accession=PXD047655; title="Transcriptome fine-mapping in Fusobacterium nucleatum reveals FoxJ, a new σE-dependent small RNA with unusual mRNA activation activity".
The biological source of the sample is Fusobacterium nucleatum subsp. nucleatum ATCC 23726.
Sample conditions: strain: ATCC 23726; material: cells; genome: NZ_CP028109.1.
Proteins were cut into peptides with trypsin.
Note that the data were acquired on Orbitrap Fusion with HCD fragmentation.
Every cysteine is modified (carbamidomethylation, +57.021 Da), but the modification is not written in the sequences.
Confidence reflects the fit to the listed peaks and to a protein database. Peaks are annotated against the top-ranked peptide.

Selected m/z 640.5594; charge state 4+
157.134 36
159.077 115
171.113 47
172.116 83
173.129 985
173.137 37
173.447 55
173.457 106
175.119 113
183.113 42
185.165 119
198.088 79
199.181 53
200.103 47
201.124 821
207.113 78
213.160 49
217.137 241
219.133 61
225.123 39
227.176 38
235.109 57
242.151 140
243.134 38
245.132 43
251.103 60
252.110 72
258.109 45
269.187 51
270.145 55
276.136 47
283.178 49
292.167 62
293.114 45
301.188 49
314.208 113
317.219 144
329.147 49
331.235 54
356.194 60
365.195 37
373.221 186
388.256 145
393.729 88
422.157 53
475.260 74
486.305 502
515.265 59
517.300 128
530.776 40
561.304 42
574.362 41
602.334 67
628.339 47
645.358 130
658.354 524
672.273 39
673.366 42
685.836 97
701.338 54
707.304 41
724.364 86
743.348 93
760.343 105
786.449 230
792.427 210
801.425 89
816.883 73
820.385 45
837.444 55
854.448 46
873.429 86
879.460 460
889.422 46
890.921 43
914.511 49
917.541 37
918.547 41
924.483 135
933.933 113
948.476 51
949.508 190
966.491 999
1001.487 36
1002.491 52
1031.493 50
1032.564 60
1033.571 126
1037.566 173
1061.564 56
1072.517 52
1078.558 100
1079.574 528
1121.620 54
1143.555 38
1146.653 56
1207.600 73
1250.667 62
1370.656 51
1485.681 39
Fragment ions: 175.119 = y1, 373.221 = y3, 486.305 = y4, 658.354 = y6, 786.449 = y7, 393.729 = y7++, 949.508 = y8, 475.260 = y8++, 1078.558 = y9, 1207.600 = y10, 1370.656 = y11, 685.836 = y11++, 1485.681 = y12, 743.348 = y12++, 816.883 = y13++, 933.933 = y15++, 159.077 = b2, 356.194 = y3-NH3, 292.167 = y5-H2O++, 530.776 = y9-H2O++, 198.088 = b3-H2O, 365.195 = LNH internal, 422.157 = YEE internal
Ranking:
  GTGILNHSFFDYEEYKGDIPTR (very high)
Modified residues: none; Calculated monoisotopic mass: 2558.2078 Da; Precursor mass error: +0.3 ppm; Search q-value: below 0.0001; Taxon: Fusobacterium nucleatum; Stretches of unproven order: G1-T2, G3-H7, S8-F9, G17-D18, P20-T21
Probable co-eluting peptide: SLLSSFQEAGIK [z=2] - 201.124 = b2, 314.208 = b3, 317.219 = y3, 388.256 = y4, 517.300 = y5, 645.358 = y6, 792.427 = y7, 879.460 = y8, 966.491 = y9, 1079.574 = y10